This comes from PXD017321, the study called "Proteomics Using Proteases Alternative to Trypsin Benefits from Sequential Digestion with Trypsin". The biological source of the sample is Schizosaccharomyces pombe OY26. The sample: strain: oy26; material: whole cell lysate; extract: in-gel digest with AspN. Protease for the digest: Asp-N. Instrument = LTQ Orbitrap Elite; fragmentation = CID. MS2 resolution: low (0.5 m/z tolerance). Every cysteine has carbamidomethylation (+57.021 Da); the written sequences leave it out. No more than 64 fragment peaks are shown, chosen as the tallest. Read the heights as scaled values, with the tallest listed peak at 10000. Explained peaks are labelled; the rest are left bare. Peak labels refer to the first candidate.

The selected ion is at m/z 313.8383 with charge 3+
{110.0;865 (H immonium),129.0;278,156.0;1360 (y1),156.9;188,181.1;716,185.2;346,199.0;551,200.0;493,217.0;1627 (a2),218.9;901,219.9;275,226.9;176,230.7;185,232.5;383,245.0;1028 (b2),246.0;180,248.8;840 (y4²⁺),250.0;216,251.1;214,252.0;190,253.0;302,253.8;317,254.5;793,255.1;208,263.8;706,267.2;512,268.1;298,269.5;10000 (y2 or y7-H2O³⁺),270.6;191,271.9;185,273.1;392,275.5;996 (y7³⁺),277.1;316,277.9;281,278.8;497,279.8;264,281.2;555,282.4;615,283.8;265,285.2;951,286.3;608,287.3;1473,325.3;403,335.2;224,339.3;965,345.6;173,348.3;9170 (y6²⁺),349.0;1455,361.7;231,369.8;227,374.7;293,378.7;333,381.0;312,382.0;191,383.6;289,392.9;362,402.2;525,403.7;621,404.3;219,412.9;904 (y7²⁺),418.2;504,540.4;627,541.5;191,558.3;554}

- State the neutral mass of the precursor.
  Using (m/z − 1.00728) × 3, the mass is 938.493 Da.

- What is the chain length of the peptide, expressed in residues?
  Length: 8 residues.

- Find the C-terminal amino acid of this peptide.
  Histidine [H].

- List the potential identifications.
  DEAKRALH, almost certain

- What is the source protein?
  T-complex protein 1 subunit epsilon (cct5, Q9UTM4), residues 398 to 405.

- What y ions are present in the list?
  y1, y4, y6 and y7.